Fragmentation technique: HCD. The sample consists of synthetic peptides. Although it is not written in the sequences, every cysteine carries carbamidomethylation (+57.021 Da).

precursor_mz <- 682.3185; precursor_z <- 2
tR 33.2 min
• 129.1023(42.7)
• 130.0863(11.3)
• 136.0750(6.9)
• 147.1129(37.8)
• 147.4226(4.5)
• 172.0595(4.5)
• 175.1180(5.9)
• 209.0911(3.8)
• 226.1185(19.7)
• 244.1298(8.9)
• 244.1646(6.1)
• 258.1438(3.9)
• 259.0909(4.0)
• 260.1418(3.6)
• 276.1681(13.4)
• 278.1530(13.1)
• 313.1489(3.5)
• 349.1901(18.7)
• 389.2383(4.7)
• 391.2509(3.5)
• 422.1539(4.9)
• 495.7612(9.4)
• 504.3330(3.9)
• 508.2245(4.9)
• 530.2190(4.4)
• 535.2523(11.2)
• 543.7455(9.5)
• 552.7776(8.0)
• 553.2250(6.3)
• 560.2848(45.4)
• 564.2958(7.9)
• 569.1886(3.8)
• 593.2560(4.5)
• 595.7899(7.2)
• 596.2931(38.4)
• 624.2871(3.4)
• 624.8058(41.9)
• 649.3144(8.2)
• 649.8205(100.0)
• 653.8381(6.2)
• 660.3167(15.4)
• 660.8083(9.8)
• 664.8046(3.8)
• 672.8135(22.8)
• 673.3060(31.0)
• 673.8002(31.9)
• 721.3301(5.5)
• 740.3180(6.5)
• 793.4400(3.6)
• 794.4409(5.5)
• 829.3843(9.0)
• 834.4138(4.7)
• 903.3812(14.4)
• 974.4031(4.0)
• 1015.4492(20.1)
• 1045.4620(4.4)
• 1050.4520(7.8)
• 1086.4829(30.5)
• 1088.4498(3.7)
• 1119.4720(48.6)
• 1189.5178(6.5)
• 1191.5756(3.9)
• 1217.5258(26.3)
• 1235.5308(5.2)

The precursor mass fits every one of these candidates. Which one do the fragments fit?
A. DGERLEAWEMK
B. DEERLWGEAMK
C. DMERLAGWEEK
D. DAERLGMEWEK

Best fit: B
The counts of b and y ions that match are 8 for A, 16 for B, 3 for C and 3 for D.

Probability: 99%
Ion assignments:
  129.1023 y1-H2O
  130.0863 y1-NH3
  147.1129 y1
  259.0909 int(EE)
  260.1418 y2-H2O
  278.1530 y2
  313.1489 b5-H2O^2
  349.1901 y3
  495.7612 y8^2
  508.2245 b8^2
  530.2190 b4
  535.2523 y5
  543.7455 b9^2
  560.2848 y9^2
  624.8058 y10^2
  673.3060 precursor-H2O^2
  673.8002 precursor-NH3^2
  721.3301 y6
  829.3843 b6
  834.4138 y7
  1015.4492 b8
  1086.4829 b9
  1217.5258 b10